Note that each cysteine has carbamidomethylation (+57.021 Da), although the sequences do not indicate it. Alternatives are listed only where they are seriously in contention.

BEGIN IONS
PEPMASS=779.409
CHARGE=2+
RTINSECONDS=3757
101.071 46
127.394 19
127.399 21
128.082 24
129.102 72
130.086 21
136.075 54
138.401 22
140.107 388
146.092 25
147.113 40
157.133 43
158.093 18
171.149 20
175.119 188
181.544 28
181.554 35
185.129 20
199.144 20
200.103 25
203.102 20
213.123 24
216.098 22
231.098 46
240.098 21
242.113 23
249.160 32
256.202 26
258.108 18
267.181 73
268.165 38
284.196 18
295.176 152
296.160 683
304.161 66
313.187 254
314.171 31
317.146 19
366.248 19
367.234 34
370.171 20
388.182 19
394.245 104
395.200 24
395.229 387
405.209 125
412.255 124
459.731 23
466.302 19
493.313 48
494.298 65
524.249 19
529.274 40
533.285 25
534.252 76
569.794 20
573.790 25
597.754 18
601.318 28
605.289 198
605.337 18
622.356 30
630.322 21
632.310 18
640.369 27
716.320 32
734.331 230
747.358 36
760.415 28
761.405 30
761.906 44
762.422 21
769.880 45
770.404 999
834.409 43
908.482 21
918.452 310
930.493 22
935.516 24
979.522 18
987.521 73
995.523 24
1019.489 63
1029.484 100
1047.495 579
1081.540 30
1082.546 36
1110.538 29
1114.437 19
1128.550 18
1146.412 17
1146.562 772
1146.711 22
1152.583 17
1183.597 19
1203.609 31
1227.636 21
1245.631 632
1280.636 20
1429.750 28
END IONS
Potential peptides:
1. QK[+56.0262]VVEK[+56.0262]EAETER (fairly high, 90%)
Modified residues: propionylation on K2 and propionylation on K6
Formula: C66H112N18O25
Monoisotopic mass: 1556.8046 Da
Share of listed intensity explained: 76%
Bond coverage: 11 of 11
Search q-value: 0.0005
Precursor neutral mass: 1556.803 Da
Residues the ladder does not order: none
Labelled peaks: 101.071: a1 | 158.093: y1-NH3 | 171.149: int VV-CO | 175.119: y1 | 199.144: int VV | 203.102: int ET-CO | 231.098: int ET | 256.202: int K[+56.0262]V-CO | 284.196: int K[+56.0262]V | 295.176: b2-H2O | 296.160: b2-NH3 | 304.161: y2 | 313.187: b2 | 314.171: int EK[+56.0262] | 388.182: y3-NH3 | 394.245: b3-H2O | 395.229: b3-NH3 | 405.209: y3 | 412.255: b3 | 459.731: y7++ | 493.313: b4-H2O | 494.298: b4-NH3 | 524.249: y8++ | 534.252: y4 | 573.790: y9++ | 605.289: y5 | 622.356: b5-H2O | 640.369: b5 | 716.320: y6-H2O | 734.331: y6 | 770.404: precursor-H2O++ | 918.452: y7 | 935.516: b7-H2O | 1029.484: y8-H2O | 1047.495: y8 | 1128.550: y9-H2O | 1146.562: y9 | 1245.631: y10 | 1429.750: y11

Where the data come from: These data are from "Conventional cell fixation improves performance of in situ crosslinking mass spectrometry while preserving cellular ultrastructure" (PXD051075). Organisms in this study: Escherichia coli and Homo sapiens. Recorded for this sample: strain: A549; material: cells; treatment: 4% formaldehyde fixation; dose: 1 mM labeling reagent; time: 30 min labeling; medium: Ham's F-12K with 10% FBS. The protease used was trypsin. How were the spectra acquired? On Orbitrap Eclipse, using HCD.